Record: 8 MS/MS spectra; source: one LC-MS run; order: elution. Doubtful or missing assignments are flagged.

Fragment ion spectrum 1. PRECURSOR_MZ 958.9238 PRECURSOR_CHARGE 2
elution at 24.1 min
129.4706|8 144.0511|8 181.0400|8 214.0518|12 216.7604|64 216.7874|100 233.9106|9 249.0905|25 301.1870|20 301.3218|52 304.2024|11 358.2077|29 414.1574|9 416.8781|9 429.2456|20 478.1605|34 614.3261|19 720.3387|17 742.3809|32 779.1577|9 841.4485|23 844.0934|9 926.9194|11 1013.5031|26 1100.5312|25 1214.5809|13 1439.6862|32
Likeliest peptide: TM(+15.99)GGDPQNSGDVGAGQAGPGK (99%)
Mods: oxidation on M2
Monoisotopic mass: 1915.8330 Da
Peak assignments: 249.0905 -> b2 | 301.1870 -> y3 | 358.2077 -> y4 | 429.2456 -> y5 | 478.1605 -> b5 | 614.3261 -> y7 | 742.3809 -> y9 | 841.4485 -> y10 | 926.9194 -> precursor-64(2+) | 1013.5031 -> y12 | 1100.5312 -> y13 | 1214.5809 -> y14 | 1439.6862 -> y16

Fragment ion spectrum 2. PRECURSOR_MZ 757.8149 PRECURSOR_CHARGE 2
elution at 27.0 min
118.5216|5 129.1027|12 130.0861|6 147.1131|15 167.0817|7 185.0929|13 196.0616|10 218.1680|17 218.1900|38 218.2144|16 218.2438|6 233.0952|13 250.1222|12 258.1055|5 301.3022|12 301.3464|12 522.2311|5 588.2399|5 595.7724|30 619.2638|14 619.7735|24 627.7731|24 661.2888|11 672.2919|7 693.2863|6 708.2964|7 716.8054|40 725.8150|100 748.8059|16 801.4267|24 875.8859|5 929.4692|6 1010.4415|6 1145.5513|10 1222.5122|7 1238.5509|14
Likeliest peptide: EM(+15.99)PMCRQTGNTCK (70%); or EMPM(+15.99)CRQTGNTCK (30%)
The doubt is over which residue is modified.
Peak assignments for the leading candidate: 129.1027 -> y1-18 | 130.0861 -> y1-17 | 147.1131 -> y1 | 233.0952 -> y2-17 | 250.1222 -> y2 | 522.2311 -> y5 | 619.7735 -> y11(2+) | 661.2888 -> y12-64(2+) | 693.2863 -> y12(2+) | 725.8150 -> precursor-64(2+) | 748.8059 -> precursor-18(2+) | 1010.4415 -> y9 | 1238.5509 -> y11

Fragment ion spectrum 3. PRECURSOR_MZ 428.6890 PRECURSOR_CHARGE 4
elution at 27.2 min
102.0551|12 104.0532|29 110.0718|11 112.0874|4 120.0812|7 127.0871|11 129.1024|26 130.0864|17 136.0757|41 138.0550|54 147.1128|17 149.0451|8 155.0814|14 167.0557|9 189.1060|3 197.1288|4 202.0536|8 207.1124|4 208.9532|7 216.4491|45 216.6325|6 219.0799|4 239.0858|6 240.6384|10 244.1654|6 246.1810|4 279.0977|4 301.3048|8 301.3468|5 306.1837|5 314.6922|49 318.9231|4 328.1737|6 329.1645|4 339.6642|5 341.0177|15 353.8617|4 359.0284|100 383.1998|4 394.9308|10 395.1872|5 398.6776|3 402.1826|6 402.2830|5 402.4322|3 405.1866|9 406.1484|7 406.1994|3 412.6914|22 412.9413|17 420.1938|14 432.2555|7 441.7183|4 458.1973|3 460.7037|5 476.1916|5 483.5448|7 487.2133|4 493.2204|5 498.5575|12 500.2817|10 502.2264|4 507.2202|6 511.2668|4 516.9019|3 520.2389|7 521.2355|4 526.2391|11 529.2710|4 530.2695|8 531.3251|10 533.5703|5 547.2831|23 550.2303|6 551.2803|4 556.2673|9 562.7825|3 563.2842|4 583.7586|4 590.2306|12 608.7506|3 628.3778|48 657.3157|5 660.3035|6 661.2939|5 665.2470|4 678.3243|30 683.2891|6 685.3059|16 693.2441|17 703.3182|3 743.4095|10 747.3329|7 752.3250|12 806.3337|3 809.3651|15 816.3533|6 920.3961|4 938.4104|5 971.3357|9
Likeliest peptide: AM(+15.99)GNRPMEMMDREK (98%)
Mods: oxidation on M2
Monoisotopic mass: 1710.7310 Da
Peak assignments: 102.0551 -> imm(E) | 104.0532 -> imm(M) | 112.0874 -> imm(R-17) | 129.1024 -> y1-18 | 130.0864 -> y1-17 | 147.1128 -> y1 | 155.0814 -> b2-64 | 216.6325 -> y3(2+) | 219.0799 -> b2 | 339.6642 -> y5(2+) | 405.1866 -> y6(2+) | 412.6914 -> precursor-64(4+) | 412.9413 -> precursor-64(4+) M+1 | 432.2555 -> y3 | 460.7037 -> y7-18(2+) | 498.5575 -> y12(3+) | 529.2710 -> y4-18 | 547.2831 -> y4 | 583.7586 -> y9(2+) | 660.3035 -> y5-18 | 661.2939 -> y5-17 | 678.3243 -> y5 | 747.3329 -> y12(2+) | 809.3651 -> y6 | 920.3961 -> y7-18 | 938.4104 -> y7
Likely co-fragmented peptide: ICRESNCYDPERVK, 4+, precursor 428.70. Ions: 246.1810 -> y2 | 402.2830 -> y3 | 531.3251 -> y4 | 628.3778 -> y5 | 703.3182 -> b6 | 743.4095 -> y6 | 806.3337 -> b7

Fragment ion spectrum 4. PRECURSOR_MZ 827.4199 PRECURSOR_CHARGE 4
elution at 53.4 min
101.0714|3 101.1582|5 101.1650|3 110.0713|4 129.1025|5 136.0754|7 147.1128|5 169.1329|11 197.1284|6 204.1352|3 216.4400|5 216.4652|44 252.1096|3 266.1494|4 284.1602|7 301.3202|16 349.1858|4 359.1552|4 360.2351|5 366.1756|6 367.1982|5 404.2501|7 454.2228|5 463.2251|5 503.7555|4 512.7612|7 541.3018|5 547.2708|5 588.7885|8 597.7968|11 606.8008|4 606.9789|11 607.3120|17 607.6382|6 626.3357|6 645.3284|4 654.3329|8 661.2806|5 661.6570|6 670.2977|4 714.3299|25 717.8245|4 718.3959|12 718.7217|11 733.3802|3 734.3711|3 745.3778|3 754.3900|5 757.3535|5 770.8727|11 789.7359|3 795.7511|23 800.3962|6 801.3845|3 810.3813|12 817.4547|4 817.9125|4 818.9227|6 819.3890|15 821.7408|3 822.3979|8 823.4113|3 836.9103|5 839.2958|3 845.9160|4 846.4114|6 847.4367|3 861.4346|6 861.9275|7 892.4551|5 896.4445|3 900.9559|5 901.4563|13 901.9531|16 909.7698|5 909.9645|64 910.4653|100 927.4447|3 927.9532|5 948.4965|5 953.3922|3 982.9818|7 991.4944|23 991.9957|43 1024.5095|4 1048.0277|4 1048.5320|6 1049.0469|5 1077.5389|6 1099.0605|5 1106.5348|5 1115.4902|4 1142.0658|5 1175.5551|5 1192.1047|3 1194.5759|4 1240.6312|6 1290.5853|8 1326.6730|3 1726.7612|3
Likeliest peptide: EQRQQSAPVSTLYPSTSNLLTNHQHEGRK (90%)
Mods: none
Monoisotopic mass: 3305.6501 Da
Peak assignments: 101.0714 -> imm(Q) | 110.0713 -> imm(H) | 129.1025 -> y1-18 | 136.0754 -> imm(Y) | 147.1128 -> y1 | 266.1494 -> internal PVS-18 | 284.1602 -> internal PVS | 360.2351 -> y3 | 454.2228 -> b8-18(2+) | 463.2251 -> b8(2+) | 503.7555 -> b9-18(2+) | 512.7612 -> b9(2+) | 547.2708 -> b10-18(2+) | 597.7968 -> b11-18(2+) | 606.8008 -> b11(2+) | 606.9789 -> y16(3+) | 607.3120 -> y16(3+) M+1 | 626.3357 -> y5 | 654.3329 -> b12-18(2+) | 754.3900 -> y6 | 757.3535 -> b6 | 810.3813 -> b7-18 | 817.9125 -> y14(2+) | 836.9103 -> b15(2+) | 861.4346 -> y15(2+) | 900.9559 -> y16-18(2+) | 901.4563 -> y16-17(2+) | 901.9531 -> y16-17(2+) M+1 | 909.9645 -> y16(2+) | 910.4653 -> y16(2+) M+1 | 982.9818 -> y17-17(2+) | 991.4944 -> y17(2+) | 991.9957 -> y17(2+) M+1 | 1024.5095 -> b9 | 1048.0277 -> y18(2+) | 1048.5320 -> y18(2+) M+1 | 1106.5348 -> y9 | 1142.0658 -> y20(2+) | 1194.5759 -> b11-18

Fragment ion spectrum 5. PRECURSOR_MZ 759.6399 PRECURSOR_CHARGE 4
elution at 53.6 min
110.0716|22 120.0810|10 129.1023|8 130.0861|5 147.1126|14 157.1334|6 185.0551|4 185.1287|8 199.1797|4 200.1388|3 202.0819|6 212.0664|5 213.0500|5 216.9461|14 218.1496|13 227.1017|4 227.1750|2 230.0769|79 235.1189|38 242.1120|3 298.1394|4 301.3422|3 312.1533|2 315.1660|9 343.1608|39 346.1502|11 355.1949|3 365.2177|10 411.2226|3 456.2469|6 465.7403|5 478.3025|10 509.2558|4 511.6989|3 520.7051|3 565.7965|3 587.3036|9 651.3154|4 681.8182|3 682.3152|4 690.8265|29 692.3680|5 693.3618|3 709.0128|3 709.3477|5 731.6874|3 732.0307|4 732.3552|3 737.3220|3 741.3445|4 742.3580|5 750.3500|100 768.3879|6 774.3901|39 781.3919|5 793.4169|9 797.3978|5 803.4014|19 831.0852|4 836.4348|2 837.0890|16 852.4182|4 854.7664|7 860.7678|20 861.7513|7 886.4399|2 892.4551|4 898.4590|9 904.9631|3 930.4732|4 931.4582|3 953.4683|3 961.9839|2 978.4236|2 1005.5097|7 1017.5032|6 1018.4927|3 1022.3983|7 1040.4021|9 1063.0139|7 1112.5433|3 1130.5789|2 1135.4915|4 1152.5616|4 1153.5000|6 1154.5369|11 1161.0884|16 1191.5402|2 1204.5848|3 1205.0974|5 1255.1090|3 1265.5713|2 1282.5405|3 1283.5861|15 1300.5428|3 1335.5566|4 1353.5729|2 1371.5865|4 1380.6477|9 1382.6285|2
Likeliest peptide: DNIIATSPVDSNHQQATLLSHTSSSQRK (90%)
Mods: none
Monoisotopic mass: 3034.5068 Da
Peak assignments: 110.0716 -> imm(H) | 129.1023 -> y1-18 | 130.0861 -> y1-17 | 147.1126 -> y1 | 157.1334 -> internal IA-28 | 185.1287 -> internal IA | 199.1797 -> internal II-28 | 202.0819 -> a2 | 212.0664 -> b2-18 | 213.0500 -> b2-17 | 227.1750 -> internal II | 230.0769 -> b2 | 312.1533 -> internal PVD | 315.1660 -> a3 | 343.1608 -> b3 | 456.2469 -> b4 | 465.7403 -> y8(2+) | 509.2558 -> y9(2+) | 565.7965 -> y10(2+) | 692.3680 -> y6 | 709.0128 -> y19(3+) | 709.3477 -> y19(3+) M+1 | 774.3901 -> y21(3+) | 793.4169 -> y7 | 803.4014 -> y22(3+) | 836.4348 -> y15(2+) | 837.0890 -> y23(3+) | 860.7678 -> y24(3+) | 898.4590 -> y25(3+) | 904.9631 -> y16(2+) | 930.4732 -> y8 | 953.4683 -> b18(2+) | 961.9839 -> y17(2+) | 1005.5097 -> y18(2+) | 1017.5032 -> y9 | 1063.0139 -> y19(2+) | 1112.5433 -> y20(2+) | 1130.5789 -> y10 | 1152.5616 -> y21-17(2+) | 1161.0884 -> y21(2+) | 1204.5848 -> y22(2+) | 1255.1090 -> y23(2+)
Likely co-fragmented peptide: HPESNTAGMDIFAK, 2+, precursor 759.36. Ions: 218.1496 -> y2 | 235.1189 -> b2 | 365.2177 -> y3 | 478.3025 -> y4 | 737.3220 -> b7 | 781.3919 -> y7 | 1040.4021 -> b10 | 1153.5000 -> b11 | 1283.5861 -> y12 | 1380.6477 -> y13

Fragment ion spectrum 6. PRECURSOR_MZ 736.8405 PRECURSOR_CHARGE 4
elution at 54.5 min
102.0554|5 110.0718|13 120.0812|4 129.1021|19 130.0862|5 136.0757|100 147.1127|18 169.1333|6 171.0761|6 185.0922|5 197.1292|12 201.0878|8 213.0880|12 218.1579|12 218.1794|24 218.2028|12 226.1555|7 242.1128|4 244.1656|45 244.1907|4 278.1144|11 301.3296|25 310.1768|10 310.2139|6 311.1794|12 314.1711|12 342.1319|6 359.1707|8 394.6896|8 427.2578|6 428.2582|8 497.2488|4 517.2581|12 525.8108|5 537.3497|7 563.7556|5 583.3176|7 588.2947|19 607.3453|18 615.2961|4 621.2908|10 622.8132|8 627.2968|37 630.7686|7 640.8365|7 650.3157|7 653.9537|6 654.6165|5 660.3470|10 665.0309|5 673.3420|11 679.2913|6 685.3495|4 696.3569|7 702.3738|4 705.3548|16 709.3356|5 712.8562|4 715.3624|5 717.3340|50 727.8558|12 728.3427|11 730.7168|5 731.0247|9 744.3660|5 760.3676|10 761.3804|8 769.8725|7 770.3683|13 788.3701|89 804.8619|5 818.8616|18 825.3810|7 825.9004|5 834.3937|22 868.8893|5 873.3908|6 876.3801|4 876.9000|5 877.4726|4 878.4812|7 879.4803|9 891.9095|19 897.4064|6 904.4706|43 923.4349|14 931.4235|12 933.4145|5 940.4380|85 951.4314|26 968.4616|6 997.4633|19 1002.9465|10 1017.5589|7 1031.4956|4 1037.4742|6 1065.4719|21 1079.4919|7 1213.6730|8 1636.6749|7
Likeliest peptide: RASVCAEAYNPDEEEDDAESRIIHPK (99%)
Mods: none
Monoisotopic mass: 2943.3305 Da
Peak assignments: 102.0554 -> imm(E) | 110.0718 -> imm(H) | 129.1021 -> y1-18 | 130.0862 -> y1-17 | 136.0757 -> imm(Y) | 147.1127 -> y1 | 185.0922 -> internal PD-28 | 201.0878 -> internal AE | 213.0880 -> internal PD | 226.1555 -> y2-18 | 244.1656 -> y2 | 278.1144 -> internal YN | 342.1319 -> internal PDE | 359.1707 -> b7(2+) | 394.6896 -> b8(2+) | 517.2581 -> b5 | 525.8108 -> y9(2+) | 583.3176 -> y10(2+) | 588.2947 -> b6 | 627.2968 -> y16(3+) | 630.7686 -> b12-17(2+) | 640.8365 -> y11(2+) | 696.3569 -> y12-18(2+) | 705.3548 -> y12(2+) | 717.3340 -> b7 | 769.8725 -> y13(2+) | 770.3683 -> b8-18 | 788.3701 -> b8 | 825.3810 -> y14-18(2+) | 834.3937 -> y14(2+) | 891.9095 -> y15(2+) | 923.4349 -> a9 | 931.4235 -> y16-18(2+) | 933.4145 -> b25(3+) | 940.4380 -> y16(2+) | 951.4314 -> b9 | 997.4633 -> y17(2+) | 1065.4719 -> b10

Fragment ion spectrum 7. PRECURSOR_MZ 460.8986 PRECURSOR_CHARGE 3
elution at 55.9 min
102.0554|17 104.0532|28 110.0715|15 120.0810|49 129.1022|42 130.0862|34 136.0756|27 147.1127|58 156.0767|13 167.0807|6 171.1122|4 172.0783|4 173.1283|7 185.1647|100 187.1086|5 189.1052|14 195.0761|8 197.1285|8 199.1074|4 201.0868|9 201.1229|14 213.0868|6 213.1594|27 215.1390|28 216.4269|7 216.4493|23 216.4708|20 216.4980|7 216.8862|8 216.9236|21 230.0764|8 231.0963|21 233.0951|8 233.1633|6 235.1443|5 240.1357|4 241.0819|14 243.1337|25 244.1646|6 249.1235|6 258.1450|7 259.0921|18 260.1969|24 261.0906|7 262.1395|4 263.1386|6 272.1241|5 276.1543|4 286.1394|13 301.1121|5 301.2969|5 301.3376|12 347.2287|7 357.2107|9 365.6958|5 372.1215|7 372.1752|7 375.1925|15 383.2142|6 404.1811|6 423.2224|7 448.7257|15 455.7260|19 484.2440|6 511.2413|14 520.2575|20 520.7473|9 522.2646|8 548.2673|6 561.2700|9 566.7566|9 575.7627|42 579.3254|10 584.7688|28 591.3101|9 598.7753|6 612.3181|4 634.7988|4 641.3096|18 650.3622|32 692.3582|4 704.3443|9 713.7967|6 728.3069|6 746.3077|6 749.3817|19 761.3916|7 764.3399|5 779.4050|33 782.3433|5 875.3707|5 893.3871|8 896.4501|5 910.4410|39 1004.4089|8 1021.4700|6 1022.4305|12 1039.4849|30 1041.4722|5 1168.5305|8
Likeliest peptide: VLEEMEARFEK (99%)
Mods: none
Monoisotopic mass: 1379.6755 Da
Peak assignments: 102.0554 -> imm(E) | 104.0532 -> imm(M) | 120.0810 -> imm(F) | 129.1022 -> y1-18 | 130.0862 -> y1-17 | 147.1127 -> y1 | 185.1647 -> a2 | 201.0868 -> internal EA | 213.1594 -> b2 | 215.1390 -> internal LE-28 | 231.0963 -> internal EE-28 | 233.0951 -> internal EM-28 | 241.0819 -> internal EE-18 | 243.1337 -> internal LE | 258.1450 -> y2-18 | 259.0921 -> internal EE | 261.0906 -> internal EM | 276.1543 -> y2 | 372.1752 -> internal LEE | 423.2224 -> y3 | 455.7260 -> y7(2+) | 511.2413 -> y8-18(2+) | 575.7627 -> y9-18(2+) | 579.3254 -> y4 | 584.7688 -> y9(2+) | 641.3096 -> y10(2+) | 650.3622 -> y5 | 761.3916 -> y6-18 | 779.4050 -> y6 | 910.4410 -> y7 | 1021.4700 -> y8-18 | 1039.4849 -> y8 | 1168.5305 -> y9

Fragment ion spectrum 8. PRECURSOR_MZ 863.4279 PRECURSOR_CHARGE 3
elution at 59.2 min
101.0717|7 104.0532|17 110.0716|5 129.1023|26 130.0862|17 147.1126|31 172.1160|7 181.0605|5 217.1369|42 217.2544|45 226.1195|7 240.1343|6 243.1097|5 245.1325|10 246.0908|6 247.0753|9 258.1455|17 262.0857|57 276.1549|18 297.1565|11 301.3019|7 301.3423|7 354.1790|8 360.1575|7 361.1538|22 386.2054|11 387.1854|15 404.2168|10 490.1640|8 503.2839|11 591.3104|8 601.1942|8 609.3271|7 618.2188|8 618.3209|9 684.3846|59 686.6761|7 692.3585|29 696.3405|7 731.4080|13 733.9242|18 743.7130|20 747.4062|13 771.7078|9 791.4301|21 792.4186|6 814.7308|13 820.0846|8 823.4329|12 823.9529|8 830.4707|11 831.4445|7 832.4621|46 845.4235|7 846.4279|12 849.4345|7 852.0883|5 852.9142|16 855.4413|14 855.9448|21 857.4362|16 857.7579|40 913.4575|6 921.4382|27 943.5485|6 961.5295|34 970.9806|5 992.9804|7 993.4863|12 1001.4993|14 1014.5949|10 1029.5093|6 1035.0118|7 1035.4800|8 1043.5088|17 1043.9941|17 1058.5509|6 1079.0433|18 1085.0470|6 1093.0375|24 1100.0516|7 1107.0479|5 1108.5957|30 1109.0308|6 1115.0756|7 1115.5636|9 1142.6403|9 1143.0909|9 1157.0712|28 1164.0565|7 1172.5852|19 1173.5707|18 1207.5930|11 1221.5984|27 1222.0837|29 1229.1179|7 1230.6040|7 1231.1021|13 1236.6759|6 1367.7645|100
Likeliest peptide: MLDNLGYRTGYTYRHPFVQEK (99%)
Mods: none
Monoisotopic mass: 2587.2642 Da
Peak assignments: 101.0717 -> imm(Q) | 104.0532 -> imm(M) | 110.0716 -> imm(H) | 129.1023 -> y1-18 | 130.0862 -> y1-17 | 147.1126 -> y1 | 217.1369 -> a2 | 245.1325 -> b2 | 258.1455 -> y2-18 | 276.1549 -> y2 | 360.1575 -> b3 | 386.2054 -> y3-18 | 387.1854 -> y3-17 | 404.2168 -> y3 | 503.2839 -> y4 | 743.7130 -> y18(3+) | 747.4062 -> y6 | 852.9142 -> b14(2+) | 857.4362 -> precursor-18(3+) | 857.7579 -> precursor-17(3+) | 921.4382 -> b15(2+) | 992.9804 -> y16-17(2+) | 993.4863 -> y16-17(2+) M+1 | 1001.4993 -> y16(2+) | 1043.5088 -> b17(2+) | 1093.0375 -> b18(2+) | 1115.0756 -> y18(2+) | 1157.0712 -> b19(2+) | 1164.0565 -> y19-17(2+) | 1172.5852 -> y19(2+) | 1221.5984 -> b20(2+) | 1229.1179 -> y20(2+)

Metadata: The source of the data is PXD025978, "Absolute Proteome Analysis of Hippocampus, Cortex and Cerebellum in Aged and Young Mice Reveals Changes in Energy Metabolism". Biological source: Mus musculus. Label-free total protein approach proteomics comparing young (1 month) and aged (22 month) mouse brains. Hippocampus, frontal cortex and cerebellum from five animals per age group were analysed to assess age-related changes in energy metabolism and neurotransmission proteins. Conditions of this sample: strain: C57BL/10J; extract: SDS lysate, MED FASP LysC and trypsin digest. Proteins were subjected to digestion with trypsin. Note that the data were acquired on Q Exactive HF with HCD fragmentation.